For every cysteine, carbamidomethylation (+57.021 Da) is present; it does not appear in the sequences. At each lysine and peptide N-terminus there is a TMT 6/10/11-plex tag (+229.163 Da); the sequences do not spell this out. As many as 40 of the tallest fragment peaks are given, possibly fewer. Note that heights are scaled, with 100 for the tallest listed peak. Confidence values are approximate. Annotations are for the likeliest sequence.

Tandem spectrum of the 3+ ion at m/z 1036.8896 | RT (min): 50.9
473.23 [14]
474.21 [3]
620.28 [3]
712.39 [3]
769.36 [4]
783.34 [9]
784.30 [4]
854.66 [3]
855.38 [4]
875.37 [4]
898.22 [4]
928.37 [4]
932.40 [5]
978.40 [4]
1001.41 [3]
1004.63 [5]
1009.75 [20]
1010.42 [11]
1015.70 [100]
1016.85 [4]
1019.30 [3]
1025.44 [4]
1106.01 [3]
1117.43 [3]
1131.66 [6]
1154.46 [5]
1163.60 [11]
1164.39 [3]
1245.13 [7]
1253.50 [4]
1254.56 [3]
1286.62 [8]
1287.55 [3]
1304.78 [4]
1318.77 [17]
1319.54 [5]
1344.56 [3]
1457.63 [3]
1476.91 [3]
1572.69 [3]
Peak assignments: y2 +PK (473.23), y3 +F (620.28), y4 +Y (783.34), y5 +D (898.22), y7 +QQ (1154.46), y8 +V (1253.50), y10²⁺ +HM[Oxidation] (769.36), y17²⁺ (1117.43), b5 (712.39), b6 +Y (875.37), b7 +G (932.40), b11 (1344.56), b12 +L (1457.63), b14²⁺ +NH (855.38), b15²⁺ +M[Oxidation] (928.37), b18²⁺ +VQQ (1106.01), b19²⁺ +D (1163.60), b20²⁺ +Y (1245.13), b21²⁺ +F (1318.77), y2 13C (474.21), y4 13C (784.30), y8 13C (1254.56)
Proposed peptide: AIANLYGPLMALNHM[Oxidation]VQQDYFPK 98%
Formula: C137[13C]8H224N32[15N]2O37S2 | Error: +4.1 ppm | Share of listed intensity explained: 38% | Bond coverage: 13 of 22 | Protein: Ran GTPase-activating protein 1 (RANGAP1, P46060) | Neutral mass: 3107.647 Da | Order not shown by the fragments: A1-L5, P8-A11, P22-K23

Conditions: The sample under study is from Homo sapiens. Sample details: material: cultured cells (cell lysate); medium: RPMI with 10% FBS. Proteins were digested with trypsin. Fragmentation: CID; instrument: Orbitrap Fusion Lumos. Low-resolution MS/MS; allow 0.5 m/z on fragment masses.